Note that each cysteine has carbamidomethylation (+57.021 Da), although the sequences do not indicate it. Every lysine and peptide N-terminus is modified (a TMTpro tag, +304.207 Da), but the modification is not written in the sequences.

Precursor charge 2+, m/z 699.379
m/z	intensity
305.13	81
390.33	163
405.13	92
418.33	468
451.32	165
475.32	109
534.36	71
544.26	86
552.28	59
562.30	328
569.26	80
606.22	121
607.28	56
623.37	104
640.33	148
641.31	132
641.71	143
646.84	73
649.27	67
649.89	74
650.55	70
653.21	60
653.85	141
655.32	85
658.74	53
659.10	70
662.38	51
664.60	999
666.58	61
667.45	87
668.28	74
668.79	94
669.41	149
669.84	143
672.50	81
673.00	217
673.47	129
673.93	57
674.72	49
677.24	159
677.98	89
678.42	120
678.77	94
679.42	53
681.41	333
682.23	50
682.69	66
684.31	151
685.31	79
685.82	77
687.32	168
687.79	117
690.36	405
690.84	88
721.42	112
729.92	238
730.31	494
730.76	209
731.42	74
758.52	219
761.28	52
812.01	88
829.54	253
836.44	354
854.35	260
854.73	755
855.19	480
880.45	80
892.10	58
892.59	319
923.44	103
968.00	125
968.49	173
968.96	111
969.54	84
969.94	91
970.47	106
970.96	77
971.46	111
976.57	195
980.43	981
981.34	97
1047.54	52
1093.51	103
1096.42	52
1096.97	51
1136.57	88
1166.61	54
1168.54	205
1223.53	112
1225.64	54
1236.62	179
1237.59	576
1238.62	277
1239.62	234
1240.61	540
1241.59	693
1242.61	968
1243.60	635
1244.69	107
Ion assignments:
569.26 y4
640.33 y5
836.44 y7
923.44 y8
980.43 y9
418.33 b1
475.32 b2
562.30 b3
758.52 b5
829.54 b6
976.57 b7
1136.57 b8
1223.53 b9
552.28 y4-NH3
721.42 y6-H2O
390.33 a1
534.36 a3
690.36 p-H2O²⁺
981.34 y9+i
Putative peptide: LGSPVAFCSR [very strong, 99%]
Modifications: only the fixed ones
Formula: C55[13C]7H101N15[15N]2O17S
Monoisotopic mass: 1396.7458 Da
Share of listed intensity explained: 23%
Backbone bonds with an ion: 8 of 9
From protein: Fructokinase (KY5_1884, A0A291Q5M0)
Position in protein: 54-63
Residues the ladder does not order: P4-V5

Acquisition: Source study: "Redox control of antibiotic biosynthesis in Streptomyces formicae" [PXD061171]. The sample comes from Streptomyces formicae. Conditions of this sample: material: whole-cell biomass; medium: SFM agar; time: 5 days growth. Protease: trypsin. Data were collected with CID fragmentation on Orbitrap Eclipse. Low-resolution MS/MS; allow 0.5 m/z on fragment masses.